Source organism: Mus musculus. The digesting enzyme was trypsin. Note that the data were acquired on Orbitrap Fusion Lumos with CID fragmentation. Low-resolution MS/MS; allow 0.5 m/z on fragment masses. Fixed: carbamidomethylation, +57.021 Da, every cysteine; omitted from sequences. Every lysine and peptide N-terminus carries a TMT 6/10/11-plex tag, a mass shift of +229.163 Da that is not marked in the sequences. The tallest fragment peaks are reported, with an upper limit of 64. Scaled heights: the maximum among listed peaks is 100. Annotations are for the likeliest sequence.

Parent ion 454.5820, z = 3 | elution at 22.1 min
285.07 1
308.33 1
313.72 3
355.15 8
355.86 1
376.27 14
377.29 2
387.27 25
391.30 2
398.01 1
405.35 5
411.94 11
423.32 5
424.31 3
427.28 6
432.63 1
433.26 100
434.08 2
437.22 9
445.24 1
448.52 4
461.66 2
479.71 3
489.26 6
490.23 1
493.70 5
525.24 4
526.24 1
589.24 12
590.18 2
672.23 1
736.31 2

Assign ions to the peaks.
y1 (376.27); y2 (489.26); y3++ (313.72); y4++ (387.27); b3 (589.24); b4 (736.31); b5++ (437.22); p-H2O+++ (448.52); y2 iso1 (490.23); b3 iso1 (590.18)

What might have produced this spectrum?
1) M[Oxidation]PDM[Oxidation]HIK, probability 99%

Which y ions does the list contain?
y1, y2, y3 and y4.

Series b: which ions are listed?
b3, b4 and b5.